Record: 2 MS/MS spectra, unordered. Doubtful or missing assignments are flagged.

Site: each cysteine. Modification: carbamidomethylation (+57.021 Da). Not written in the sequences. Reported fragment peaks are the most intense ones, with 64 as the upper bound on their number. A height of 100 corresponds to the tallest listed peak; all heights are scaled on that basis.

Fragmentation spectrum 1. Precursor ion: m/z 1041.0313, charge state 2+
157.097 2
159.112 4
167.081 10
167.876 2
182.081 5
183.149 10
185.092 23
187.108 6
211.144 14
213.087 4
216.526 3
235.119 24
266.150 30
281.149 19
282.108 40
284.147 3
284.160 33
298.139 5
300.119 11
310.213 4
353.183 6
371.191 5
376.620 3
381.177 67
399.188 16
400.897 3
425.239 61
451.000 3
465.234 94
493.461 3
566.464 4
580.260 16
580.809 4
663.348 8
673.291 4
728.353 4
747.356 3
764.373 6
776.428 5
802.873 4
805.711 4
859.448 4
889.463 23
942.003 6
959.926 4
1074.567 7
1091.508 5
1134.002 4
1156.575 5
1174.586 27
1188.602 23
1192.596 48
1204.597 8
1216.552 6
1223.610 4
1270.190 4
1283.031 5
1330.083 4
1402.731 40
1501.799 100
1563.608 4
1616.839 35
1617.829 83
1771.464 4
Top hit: none found

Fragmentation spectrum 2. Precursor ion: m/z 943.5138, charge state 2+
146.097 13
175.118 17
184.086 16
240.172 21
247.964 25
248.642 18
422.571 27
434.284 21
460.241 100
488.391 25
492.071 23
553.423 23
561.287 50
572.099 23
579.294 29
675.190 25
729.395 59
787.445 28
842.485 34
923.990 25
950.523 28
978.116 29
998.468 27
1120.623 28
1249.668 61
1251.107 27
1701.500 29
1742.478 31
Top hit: EPLPSLEAVYLITPSEK, probability 90%
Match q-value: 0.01
Peak identities:
y4: 460.241
y11: 1249.668
y5: 561.287
y7: 787.445
y8: 950.523
y10: 1120.623

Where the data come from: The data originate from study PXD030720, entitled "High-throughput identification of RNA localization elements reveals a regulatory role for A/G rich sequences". The sample analysed here came from Mus musculus. The digest was prepared with trypsin. Which instrument? Q Exactive HF. Fragment peaks have been charge-reduced to 1+ wherever their charge could be determined.